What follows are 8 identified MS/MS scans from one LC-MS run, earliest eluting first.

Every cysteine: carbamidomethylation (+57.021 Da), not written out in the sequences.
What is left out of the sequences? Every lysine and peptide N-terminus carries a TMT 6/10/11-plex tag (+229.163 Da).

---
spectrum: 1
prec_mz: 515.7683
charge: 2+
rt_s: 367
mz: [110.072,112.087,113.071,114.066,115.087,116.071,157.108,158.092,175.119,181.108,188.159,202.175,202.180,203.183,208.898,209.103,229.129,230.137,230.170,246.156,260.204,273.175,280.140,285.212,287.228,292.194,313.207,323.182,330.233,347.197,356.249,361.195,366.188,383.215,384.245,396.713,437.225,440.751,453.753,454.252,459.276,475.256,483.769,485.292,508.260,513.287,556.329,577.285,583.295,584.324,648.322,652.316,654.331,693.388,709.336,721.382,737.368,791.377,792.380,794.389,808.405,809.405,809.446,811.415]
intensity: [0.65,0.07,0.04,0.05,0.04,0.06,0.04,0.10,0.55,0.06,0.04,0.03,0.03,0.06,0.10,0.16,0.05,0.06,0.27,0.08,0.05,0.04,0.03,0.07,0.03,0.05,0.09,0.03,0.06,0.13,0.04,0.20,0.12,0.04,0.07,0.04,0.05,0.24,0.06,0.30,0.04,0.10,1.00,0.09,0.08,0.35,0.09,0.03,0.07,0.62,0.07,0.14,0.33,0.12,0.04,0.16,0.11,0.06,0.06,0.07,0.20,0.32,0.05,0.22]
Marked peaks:
175.119,y1
246.156,y2
383.215,y3
454.252,y4
583.295,y5
654.331,y6
577.285,b3
648.322,b4
157.108,y1-18
158.092,y1-17
229.129,y2-17
366.188,y3-17
437.225,y4-17
384.245,b2-64
513.287,b3-64
584.324,b4-64
721.382,b5-64
483.769,p-64(2+)
280.140,internal AHA
110.072,immonium H
112.087,immonium R-17
230.170,intact tag
Best hit: M[Oxidation]AEAHAR
Chance of being right: 0.99
Modifications: oxidation on M1
Elemental formula: C39[13C]4H72N13[15N]O13S
Measured neutral mass: 1029.522 Da

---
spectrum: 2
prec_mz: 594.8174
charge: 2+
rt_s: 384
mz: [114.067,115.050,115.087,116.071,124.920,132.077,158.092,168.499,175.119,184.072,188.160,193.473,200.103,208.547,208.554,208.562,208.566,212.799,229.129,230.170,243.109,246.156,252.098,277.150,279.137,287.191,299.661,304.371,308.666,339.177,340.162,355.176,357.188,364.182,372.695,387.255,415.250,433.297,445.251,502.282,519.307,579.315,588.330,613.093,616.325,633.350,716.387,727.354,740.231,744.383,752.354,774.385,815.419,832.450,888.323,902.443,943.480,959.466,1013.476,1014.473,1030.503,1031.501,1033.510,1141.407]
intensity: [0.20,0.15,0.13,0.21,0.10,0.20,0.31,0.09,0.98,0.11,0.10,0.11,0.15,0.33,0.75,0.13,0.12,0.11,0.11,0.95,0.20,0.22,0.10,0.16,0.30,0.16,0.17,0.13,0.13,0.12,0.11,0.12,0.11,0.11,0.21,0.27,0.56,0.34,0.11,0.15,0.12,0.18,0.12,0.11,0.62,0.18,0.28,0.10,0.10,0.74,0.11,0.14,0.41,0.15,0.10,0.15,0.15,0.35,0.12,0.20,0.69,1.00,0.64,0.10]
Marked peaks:
175.119,y1
246.156,y2
445.251,y4
774.385,y7
902.443,y8
287.191,b1
415.250,b2
502.282,b3
616.325,b4
744.383,b5
815.419,b6
943.480,b7
158.092,y1-17
229.129,y2-17
357.188,y3-17
727.354,b5-17
387.255,a2
588.330,a4
716.387,a5
230.170,intact tag
Best hit: GQSNQAQAR
Chance of being right: 0.99
Modifications: only the fixed ones
Elemental formula: C44[13C]4H82N17[15N]O17
Measured neutral mass: 1187.620 Da

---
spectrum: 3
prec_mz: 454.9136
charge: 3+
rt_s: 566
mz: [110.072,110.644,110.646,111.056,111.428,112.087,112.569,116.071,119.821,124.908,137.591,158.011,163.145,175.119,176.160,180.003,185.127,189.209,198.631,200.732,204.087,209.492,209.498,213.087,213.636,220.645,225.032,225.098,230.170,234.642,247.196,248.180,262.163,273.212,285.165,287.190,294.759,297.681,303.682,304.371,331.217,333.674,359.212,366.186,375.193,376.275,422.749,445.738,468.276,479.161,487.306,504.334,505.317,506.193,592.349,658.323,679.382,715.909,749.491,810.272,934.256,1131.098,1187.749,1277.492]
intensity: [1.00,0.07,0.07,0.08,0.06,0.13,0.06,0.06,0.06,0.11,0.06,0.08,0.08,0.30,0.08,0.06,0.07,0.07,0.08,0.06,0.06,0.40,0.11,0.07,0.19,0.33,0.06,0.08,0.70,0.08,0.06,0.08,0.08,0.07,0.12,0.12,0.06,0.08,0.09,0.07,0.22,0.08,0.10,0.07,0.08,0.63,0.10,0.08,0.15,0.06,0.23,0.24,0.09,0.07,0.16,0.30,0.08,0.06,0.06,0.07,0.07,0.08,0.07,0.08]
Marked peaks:
376.275,y1
505.317,y2
592.349,y3
679.382,y4
331.217,b1
468.276,b2
234.642,b2(2+)
285.165,b3(2+)
487.306,y2-18
333.674,b4-18(2+)
110.072,immonium H
230.170,intact tag
Best hit: THTDSSEK
Chance of being right: 0.99
Modifications: only the fixed ones
Elemental formula: C51[13C]8H97N13[15N]2O21
Measured neutral mass: 1361.719 Da

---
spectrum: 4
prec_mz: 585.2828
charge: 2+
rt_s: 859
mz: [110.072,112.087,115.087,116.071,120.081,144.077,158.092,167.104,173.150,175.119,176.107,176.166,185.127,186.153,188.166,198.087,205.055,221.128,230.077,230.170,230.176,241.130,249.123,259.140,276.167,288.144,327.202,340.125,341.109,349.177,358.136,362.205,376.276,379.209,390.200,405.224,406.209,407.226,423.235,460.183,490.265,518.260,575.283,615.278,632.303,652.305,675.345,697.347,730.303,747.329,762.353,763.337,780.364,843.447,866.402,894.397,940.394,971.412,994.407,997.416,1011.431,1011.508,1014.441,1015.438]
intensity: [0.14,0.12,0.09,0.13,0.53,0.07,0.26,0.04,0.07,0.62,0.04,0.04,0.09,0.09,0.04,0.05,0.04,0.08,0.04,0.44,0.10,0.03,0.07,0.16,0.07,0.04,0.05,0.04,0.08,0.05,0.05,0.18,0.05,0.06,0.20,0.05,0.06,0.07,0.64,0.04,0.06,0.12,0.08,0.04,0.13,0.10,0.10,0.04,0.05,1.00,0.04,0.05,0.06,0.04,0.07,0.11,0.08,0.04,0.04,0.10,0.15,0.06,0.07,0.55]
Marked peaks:
175.119,y1
276.167,y2
423.235,y3
652.305,y6
780.364,y7
390.200,b1
518.260,b2
575.283,b3
632.303,b4
747.329,b5
894.397,b6
158.092,y1-17
259.140,y2-17
405.224,y3-18
406.209,y3-17
762.353,y7-18
763.337,y7-17
615.278,b4-17
730.303,b5-17
362.205,a1
490.265,a2
866.402,a6
221.128,internal FT-28
230.077,internal GGD
249.123,internal FT
358.136,internal QGGD
112.087,immonium R-17
120.081,immonium F
230.170,intact tag
Best hit: CQGGDFTR
Chance of being right: 0.99
Modifications: only the fixed ones
Elemental formula: C45[13C]4H77N14[15N]O16S
Measured neutral mass: 1168.551 Da

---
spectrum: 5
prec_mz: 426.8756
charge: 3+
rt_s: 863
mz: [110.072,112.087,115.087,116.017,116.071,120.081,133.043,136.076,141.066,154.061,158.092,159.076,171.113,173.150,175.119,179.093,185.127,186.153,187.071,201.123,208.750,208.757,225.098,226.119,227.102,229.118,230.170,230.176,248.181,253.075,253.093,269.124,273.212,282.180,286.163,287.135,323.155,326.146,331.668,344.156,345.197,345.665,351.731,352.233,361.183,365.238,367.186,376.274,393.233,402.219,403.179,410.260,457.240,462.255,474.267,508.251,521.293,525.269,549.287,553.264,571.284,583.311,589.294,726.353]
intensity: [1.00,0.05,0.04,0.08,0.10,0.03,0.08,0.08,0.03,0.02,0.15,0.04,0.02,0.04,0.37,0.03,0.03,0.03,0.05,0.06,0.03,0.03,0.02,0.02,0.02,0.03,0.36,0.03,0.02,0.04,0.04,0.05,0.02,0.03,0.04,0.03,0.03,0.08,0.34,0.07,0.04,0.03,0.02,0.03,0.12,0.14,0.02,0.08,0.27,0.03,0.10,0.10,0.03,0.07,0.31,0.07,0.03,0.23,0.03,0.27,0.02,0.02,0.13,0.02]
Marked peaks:
175.119,y1
361.183,y3
474.267,y4
589.294,y5
726.353,y6
393.233,b1
553.264,b2
345.665,b3(2+)
403.179,b4(2+)
158.092,y1-17
287.135,y2-17
344.156,y3-17
457.240,y4-17
571.284,y5-18
365.238,a1
525.269,a2
159.076,internal GE-28
171.113,internal LG
187.071,internal GE
201.123,internal DL-28
225.098,internal HD-28
229.118,internal DL
253.093,internal HD
110.072,immonium H
112.087,immonium R-17
133.043,immonium C(cam)
136.076,immonium Y
230.170,intact tag
Best hit: YCHDLGER
Chance of being right: 0.99
Modifications: only the fixed ones
Elemental formula: C51[13C]4H84N15[15N]O17S
Measured neutral mass: 1277.605 Da

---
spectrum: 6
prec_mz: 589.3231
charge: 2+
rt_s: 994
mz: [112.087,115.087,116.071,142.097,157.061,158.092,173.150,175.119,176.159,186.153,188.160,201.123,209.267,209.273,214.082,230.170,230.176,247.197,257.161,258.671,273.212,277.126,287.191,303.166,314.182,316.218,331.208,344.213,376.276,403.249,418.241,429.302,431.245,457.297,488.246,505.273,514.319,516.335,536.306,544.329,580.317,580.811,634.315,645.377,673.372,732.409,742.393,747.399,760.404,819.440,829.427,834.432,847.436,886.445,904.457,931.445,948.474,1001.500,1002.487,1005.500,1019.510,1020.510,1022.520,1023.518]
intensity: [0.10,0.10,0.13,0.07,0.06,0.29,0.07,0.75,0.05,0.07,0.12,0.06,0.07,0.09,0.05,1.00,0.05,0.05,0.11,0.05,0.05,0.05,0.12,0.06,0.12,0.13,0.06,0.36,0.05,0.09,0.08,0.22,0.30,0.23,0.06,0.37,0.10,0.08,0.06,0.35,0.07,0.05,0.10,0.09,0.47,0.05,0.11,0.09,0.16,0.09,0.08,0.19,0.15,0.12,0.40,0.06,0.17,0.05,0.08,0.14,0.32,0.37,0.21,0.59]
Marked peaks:
175.119,y1
331.208,y3
418.241,y4
505.273,y5
634.315,y6
747.399,y7
834.432,y8
344.213,b1
431.245,b2
544.329,b3
673.372,b4
760.404,b5
847.436,b6
904.457,b7
158.092,y1-17
257.161,y2-17
314.182,y3-17
488.246,y5-17
742.393,b5-18
829.427,b6-18
886.445,b7-18
316.218,a1
403.249,a2
516.335,a3
645.377,a4
732.409,a5
819.440,a6
580.317,p-18(2+)
580.811,p-17(2+)
201.123,internal SL
112.087,immonium R-17
230.170,intact tag
Best hit: NSLESSGVR
Chance of being right: 0.99
Modifications: only the fixed ones
Elemental formula: C45[13C]4H85N14[15N]O18
Measured neutral mass: 1176.632 Da

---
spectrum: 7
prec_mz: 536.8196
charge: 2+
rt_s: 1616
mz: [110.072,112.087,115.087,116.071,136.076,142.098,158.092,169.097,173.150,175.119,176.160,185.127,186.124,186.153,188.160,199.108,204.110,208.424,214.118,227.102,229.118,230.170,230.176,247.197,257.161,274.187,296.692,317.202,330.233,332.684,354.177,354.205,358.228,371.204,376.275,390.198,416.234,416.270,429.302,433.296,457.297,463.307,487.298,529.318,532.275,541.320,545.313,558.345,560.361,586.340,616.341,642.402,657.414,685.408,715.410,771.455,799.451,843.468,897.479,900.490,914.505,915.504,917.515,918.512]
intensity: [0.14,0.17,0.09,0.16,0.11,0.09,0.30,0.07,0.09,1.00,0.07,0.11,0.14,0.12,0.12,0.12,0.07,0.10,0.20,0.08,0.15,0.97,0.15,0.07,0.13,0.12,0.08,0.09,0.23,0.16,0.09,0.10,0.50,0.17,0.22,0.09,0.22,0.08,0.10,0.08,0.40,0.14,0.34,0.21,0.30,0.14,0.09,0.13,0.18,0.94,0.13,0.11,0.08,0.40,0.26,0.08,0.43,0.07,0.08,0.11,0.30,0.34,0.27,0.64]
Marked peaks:
175.119,y1
274.187,y2
487.298,y4
616.341,y5
715.410,y6
358.228,b1
457.297,b2
586.340,b3
685.408,b4
799.451,b5
158.092,y1-17
257.161,y2-17
371.204,y3-17
330.233,a1
429.302,a2
558.345,a3
657.414,a4
771.455,a5
186.124,internal VN-28
214.118,internal VN
229.118,internal VE
112.087,immonium R-17
230.170,intact tag
Best hit: QVEVNVR
Chance of being right: 0.99
Modifications: only the fixed ones
Elemental formula: C43[13C]4H82N13[15N]O14
Measured neutral mass: 1071.625 Da

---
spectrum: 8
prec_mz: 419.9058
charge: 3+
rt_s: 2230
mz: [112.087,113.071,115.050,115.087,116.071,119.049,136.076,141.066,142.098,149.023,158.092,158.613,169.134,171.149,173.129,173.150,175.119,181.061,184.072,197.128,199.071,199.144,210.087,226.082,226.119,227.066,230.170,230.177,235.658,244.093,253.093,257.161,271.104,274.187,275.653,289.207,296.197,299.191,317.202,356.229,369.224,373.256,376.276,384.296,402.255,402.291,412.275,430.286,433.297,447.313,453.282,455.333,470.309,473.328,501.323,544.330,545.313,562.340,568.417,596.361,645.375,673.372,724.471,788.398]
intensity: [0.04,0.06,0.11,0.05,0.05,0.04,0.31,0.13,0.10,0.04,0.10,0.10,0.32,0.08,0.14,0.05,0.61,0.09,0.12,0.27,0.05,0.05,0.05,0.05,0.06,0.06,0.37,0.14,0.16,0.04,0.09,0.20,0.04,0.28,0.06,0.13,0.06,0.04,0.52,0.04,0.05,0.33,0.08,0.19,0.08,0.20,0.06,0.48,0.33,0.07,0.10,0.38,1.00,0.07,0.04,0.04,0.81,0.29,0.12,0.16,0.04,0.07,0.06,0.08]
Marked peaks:
175.119,y1
274.187,y2
373.256,y3
470.309,y4
235.658,y4(2+)
317.202,b1
430.286,b2
545.313,b3
673.372,b4
788.398,b5
158.092,y1-17
257.161,y2-17
356.229,y3-17
453.282,y4-17
412.275,b2-18
289.207,a1
402.291,a2
645.375,a4
169.134,internal PV-28
171.149,internal VV-28
197.128,internal PV
199.144,internal VV
244.093,internal DQ
296.197,internal PVV
112.087,immonium R-17
230.170,intact tag
Best hit: SLDQDPVVR
Chance of being right: 0.99
Modifications: only the fixed ones
Elemental formula: C51[13C]4H93N14[15N]O18
Measured neutral mass: 1256.696 Da

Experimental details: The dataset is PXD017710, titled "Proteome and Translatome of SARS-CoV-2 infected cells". Material from Homo sapiens was analysed. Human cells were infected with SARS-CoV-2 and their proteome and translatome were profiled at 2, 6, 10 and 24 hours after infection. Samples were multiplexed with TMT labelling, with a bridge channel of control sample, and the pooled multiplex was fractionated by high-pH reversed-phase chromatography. Conditions of this sample: run type: fraction series; material: cells; fraction: 2. The enzyme used for digestion was trypsin. Mass spectrometer: Q Exactive HF. Fragmentation method: HCD.